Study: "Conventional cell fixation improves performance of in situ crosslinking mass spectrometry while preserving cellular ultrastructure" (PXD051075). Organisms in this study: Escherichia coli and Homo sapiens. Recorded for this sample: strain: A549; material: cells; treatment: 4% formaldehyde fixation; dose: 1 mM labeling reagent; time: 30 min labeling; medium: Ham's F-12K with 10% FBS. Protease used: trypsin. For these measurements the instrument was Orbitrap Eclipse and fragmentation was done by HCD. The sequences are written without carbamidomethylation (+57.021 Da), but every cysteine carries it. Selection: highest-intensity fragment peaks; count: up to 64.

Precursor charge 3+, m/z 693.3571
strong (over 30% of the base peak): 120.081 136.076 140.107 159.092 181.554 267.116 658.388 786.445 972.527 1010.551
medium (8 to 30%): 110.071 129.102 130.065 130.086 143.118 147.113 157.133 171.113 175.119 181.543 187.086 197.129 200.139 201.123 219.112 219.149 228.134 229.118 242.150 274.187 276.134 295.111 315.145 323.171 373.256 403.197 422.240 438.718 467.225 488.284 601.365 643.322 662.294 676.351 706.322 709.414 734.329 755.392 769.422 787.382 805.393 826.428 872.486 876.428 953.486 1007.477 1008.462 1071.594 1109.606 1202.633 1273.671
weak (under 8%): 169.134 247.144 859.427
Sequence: YMASGPVVAMVWQGLDVVR
Conf.: high
Theoretical neutral mass: 2077.0489 Da
Precursor error: +0.3 ppm
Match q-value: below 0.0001
Stretches of unproven order: Y1-M2, A3-V7
What each peak is: 136.08 [imm. Y]; 143.12 [internal VA-28]; 159.09 [imm. W]; 169.13 [internal PV-28]; 171.11 [internal VA]; 175.12 [y(1)]; 197.13 [internal PV]; 201.12 [internal LD-28]; 229.12 [internal LD]; 267.12 [a(2)]; 274.19 [y(2)]; 295.11 [b(2)]; 315.15 [internal WQ]; 373.26 [y(3)]; 488.28 [y(4)]; 601.37 [y(5)]; 658.39 [y(6)]; 706.32 [b(7)]; 769.42 [y(7)-17]; 786.45 [y(7)]; 787.38 [b(8)-18]; 805.39 [b(8)]; 876.43 [b(9)]; 972.53 [y(8)]; 1007.48 [b(10)]; 1071.59 [y(9)]; 1202.63 [y(10)]; 1273.67 [y(11)]